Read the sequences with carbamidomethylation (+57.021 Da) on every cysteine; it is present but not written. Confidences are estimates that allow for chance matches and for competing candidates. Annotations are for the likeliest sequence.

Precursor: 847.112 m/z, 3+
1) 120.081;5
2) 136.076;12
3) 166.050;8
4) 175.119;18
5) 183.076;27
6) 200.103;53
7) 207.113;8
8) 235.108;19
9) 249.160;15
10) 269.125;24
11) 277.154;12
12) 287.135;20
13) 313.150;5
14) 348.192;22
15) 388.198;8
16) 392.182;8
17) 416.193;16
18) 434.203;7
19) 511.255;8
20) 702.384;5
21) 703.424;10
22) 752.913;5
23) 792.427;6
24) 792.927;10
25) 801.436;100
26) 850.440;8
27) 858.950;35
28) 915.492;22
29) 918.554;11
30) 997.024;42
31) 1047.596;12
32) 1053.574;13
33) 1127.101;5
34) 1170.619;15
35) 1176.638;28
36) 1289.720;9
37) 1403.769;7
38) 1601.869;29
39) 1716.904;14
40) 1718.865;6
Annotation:
175.119	y1
703.424	y5
918.554	y7
1047.596	y8
1176.638	y9
1289.720	y10
1403.769	y11
702.384	y11²⁺
752.913	y12²⁺
1601.869	y13
801.436	y13²⁺
1716.904	y14
858.950	y14²⁺
915.492	y15²⁺
997.024	y16²⁺
1053.574	y17²⁺
1127.101	y18²⁺
1170.619	y19²⁺
200.103	b2
287.135	b3
434.203	b4
792.427	y13-H2O²⁺
792.927	y13-NH3²⁺
850.440	y14-NH3²⁺
183.076	b2-NH3
269.125	b3-H2O
416.193	b4-H2O
207.113	int SF-CO
235.108	int SF
249.160	int IY-CO
277.154	int IY
313.150	int PTN
348.192	int SFI
392.182	int YID
511.255	int SFIY
120.081	imm. F
136.076	imm. Y
Possible sequences:
1) AQSFIYIDPTNIEESKTWLKR | secure
Modified residues: none | Molecular formula: C116H179N29O35 | Calculated monoisotopic mass: 2538.3118 Da | Bond coverage: 15 of 20 | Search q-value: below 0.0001

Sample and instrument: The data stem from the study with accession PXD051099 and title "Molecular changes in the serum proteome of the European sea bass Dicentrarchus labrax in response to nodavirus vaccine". The specimen is from Dicentrarchus labrax. Experimental condition: material: blood serum. For digestion, trypsin was used. For these measurements the instrument was Orbitrap Exploris 480.